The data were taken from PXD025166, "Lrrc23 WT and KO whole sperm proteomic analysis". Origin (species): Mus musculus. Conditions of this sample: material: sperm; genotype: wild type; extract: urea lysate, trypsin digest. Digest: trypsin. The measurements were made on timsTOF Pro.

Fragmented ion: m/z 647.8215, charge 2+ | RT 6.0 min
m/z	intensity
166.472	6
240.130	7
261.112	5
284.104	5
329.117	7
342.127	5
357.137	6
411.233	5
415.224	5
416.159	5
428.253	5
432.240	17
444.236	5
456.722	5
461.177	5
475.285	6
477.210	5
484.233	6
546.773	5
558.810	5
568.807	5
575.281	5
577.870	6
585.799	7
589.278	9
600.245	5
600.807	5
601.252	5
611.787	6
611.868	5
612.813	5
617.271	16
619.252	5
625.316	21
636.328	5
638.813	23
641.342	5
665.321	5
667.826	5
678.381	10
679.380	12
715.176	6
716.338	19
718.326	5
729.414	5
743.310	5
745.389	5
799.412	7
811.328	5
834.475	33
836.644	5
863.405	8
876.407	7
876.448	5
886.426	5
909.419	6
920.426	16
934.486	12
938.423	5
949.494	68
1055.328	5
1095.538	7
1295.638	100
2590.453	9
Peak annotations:
- 949.49: y(9)
- 834.48: y(8)
- 638.81: prec-H2O 2+
- 716.34: b(6)
- 432.24: y(4)
- 920.43: b(8)
- 617.27: b(5)
- 678.38: y(6)
- 589.28: a(5)
- 863.41: b(7)
- 600.25: b(5)-NH3
- 461.18: b(3)
- 415.22: y(4)-NH3
Best candidate: [Carbamidomethyl]-C[Carbamidomethyl]KDGVVFGVEK
Estimated probability: 75%
Close rivals: C[Carbamidomethyl]K[Carbamidomethyl]DGVVFGVEK, probability 10%
Protein: Proteasome subunit alpha type-3 (Psma3, O70435) | Residues: 42-52 | Measured neutral mass: 1293.628 Da